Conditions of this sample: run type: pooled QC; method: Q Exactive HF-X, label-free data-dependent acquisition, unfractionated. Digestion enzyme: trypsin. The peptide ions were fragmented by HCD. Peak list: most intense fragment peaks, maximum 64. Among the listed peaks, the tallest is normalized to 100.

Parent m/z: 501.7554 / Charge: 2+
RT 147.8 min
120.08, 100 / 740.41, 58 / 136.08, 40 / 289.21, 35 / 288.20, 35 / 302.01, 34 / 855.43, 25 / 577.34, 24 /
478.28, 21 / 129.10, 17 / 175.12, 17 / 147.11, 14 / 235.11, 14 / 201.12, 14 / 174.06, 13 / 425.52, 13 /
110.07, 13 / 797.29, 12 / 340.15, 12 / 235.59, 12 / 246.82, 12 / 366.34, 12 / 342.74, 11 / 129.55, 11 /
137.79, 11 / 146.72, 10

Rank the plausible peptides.
FDYVW[Trp->Kynurenin]LR
Confidence: highly likely

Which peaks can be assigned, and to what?
| m/z | ion |
|---|---|
| 175.12 | y1 |
| 288.20 | y2 |
| 478.28 | y3 |
| 577.34 | y4 |
| 740.41 | y5 |
| 855.43 | y6 |
| 235.11 | a2 |
| 120.08 | immonium F |
| 136.08 | immonium Y |

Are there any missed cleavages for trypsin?
No missed sites.

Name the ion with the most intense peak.
The identity of the m/z 120.08 peak is immonium F: the immonium ion of phenylalanine.

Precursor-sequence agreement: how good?
The deviation from the calculated m/z of 501.7558 is -0.8 ppm.

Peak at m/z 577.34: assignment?
The identity of the m/z 577.34 peak is y4: the last 4 residues (VWLR), charge 1+.